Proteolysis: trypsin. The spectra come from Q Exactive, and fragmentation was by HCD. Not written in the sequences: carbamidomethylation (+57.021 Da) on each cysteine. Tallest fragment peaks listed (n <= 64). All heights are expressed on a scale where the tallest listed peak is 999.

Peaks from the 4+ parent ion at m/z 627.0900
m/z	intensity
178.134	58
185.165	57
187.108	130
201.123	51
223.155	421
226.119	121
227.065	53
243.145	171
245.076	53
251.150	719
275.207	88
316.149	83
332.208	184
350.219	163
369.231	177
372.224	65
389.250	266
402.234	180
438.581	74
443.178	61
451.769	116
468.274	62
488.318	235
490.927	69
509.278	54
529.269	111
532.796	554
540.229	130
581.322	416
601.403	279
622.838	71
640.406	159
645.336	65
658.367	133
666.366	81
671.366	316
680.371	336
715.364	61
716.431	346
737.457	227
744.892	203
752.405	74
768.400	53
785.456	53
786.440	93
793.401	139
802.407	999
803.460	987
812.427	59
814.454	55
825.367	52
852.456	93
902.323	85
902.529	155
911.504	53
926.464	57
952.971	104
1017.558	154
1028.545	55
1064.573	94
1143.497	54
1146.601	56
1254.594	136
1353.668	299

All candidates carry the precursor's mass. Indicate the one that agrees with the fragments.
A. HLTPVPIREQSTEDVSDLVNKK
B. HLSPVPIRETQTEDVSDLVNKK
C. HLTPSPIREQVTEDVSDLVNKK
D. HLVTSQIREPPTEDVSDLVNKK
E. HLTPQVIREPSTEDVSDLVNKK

HLVTSQIREPPTEDVSDLVNKK, labeled D. Matched b and y ions by option: 18 for A, 18 for B, 18 for C, 22 for D and 18 for E.

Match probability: 99%
Peak labels: 187.108 = int VS; 201.123 = int VT; 223.155 = a_2; 227.065 = int ED-H2O; 243.145 = int NK; 245.076 = int ED; 251.150 = b_2; 275.207 = y_2; 316.149 = int SDL; 332.208 = b_3-H2O; 350.219 = b_3; 372.224 = y_3-NH3; 389.250 = y_3; 402.234 = y_7^2; 443.178 = int PTED; 451.769 = y_8^2; 468.274 = b_8^2; 488.318 = y_4; 509.278 = y_9^2; 532.796 = b_9^2; 540.229 = int PPTED; 581.322 = b_10^2; 601.403 = y_5; 671.366 = b_12-H2O^2; 680.371 = b_12^2; 716.431 = y_6; 744.892 = b_13^2; 752.405 = y_20^3; 785.456 = y_7-H2O; 786.440 = y_7-NH3; 793.401 = b_14-H2O^2; 802.407 = b_14^2; 803.460 = y_7; 902.529 = y_8; 952.971 = b_17^2; 1017.558 = y_9; 1146.601 = y_10